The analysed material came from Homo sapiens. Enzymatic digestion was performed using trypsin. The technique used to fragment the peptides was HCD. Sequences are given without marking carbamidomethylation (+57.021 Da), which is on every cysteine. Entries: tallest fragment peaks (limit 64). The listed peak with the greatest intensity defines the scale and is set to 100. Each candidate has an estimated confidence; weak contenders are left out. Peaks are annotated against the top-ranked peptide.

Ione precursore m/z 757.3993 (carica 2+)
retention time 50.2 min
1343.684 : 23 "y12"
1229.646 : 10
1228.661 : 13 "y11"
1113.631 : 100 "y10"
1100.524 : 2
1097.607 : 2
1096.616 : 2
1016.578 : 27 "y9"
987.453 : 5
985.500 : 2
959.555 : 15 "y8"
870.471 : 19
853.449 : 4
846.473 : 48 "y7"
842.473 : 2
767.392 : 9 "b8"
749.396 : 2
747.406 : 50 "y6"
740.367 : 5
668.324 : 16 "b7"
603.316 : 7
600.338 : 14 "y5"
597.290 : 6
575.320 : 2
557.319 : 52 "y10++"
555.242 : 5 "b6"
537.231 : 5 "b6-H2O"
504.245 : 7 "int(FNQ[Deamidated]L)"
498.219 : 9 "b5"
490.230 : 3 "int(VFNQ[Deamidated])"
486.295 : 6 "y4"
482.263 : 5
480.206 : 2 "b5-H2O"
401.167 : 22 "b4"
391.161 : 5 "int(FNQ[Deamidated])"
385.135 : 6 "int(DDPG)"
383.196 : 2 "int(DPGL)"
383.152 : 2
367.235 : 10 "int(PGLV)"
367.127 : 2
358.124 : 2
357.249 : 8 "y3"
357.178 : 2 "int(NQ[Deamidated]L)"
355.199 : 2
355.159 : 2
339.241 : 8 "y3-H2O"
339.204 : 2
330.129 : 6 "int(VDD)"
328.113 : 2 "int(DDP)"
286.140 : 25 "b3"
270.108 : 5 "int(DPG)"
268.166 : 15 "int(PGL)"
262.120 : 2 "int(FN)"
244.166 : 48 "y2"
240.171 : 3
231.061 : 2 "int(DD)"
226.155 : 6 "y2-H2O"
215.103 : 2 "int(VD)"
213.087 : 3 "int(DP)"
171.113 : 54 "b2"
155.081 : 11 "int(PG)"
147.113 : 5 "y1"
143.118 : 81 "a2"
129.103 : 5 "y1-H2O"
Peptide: AVDDPGLVFNQ[Deamidated]LPK
Estimated confidence: 95%
Elemental formula: C69H108N16O22 | Calculated monoisotopic mass: 1512.7824 Da | Mass error: +1.1 ppm | Cleavages seen: 12 of 13 | Taxon: Homo sapiens | Measured neutral mass: 1512.784 Da | Stretches of unproven order: A1-V2